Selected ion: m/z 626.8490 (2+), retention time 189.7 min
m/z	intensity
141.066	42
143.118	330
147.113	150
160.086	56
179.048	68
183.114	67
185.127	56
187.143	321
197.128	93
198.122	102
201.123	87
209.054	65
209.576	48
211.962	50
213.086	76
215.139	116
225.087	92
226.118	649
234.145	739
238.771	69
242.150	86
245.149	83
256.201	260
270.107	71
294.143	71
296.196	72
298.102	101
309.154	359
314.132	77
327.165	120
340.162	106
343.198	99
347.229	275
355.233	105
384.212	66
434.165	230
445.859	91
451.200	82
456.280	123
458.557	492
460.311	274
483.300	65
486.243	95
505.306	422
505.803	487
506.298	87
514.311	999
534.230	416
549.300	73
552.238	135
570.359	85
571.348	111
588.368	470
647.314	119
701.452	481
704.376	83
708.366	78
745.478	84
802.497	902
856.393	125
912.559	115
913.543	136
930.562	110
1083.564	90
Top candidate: (-17.03)-QNPQTLQLISK
Match probability: 0.99
Modified residues: cyclisation to pyroglutamate on the N-terminus; Monoisotopic mass: 1251.6823 Da; Intensity explained: 75%; Cleavages seen: 9 of 10; Protein match: Mediator of RNA polymerase II transcription subunit 17 (MED17, Q9NVC6); Observed mass: 1251.683 Da; Order taken from the database: Q1-N2
Fragment annotation: 147.113: y1 | 183.114: internal-IS-H2O | 187.143: internal-TL-CO | 197.128: internal-TL-H2O | 198.122: internal-PQ-CO | 201.123: internal-IS | 209.054: b2-NH3 | 215.139: internal-TL | 226.118: internal-PQ | 234.145: y2 | 242.150: internal-LQ | 309.154: internal-PQT-H2O | 327.165: internal-PQT | 340.162: internal-NPQ | 343.198: internal-QTL | 347.229: y3 | 355.233: internal-LQL | 434.165: b4-NH3 | 451.200: b4 | 456.280: internal-TLQL | 460.311: y4 | 505.306: y9-H2O++ | 505.803: y9-NH3++ | 514.311: y9++ | 534.230: b5-H2O | 552.238: b5 | 570.359: y5-H2O | 571.348: y5-NH3 | 588.368: y5 | 647.314: b6-H2O | 701.452: y6 | 802.497: y7 | 912.559: y8-H2O | 913.543: y8-NH3 | 930.562: y8

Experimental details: Derived from Homo sapiens. Experimental condition: strain: U2OS; material: whole cell lysate; method: SILAC (light vs heavy arginine), Q Exactive Top10 DDA. The peptides come from proteins digested with trypsin. Frag. method: HCD.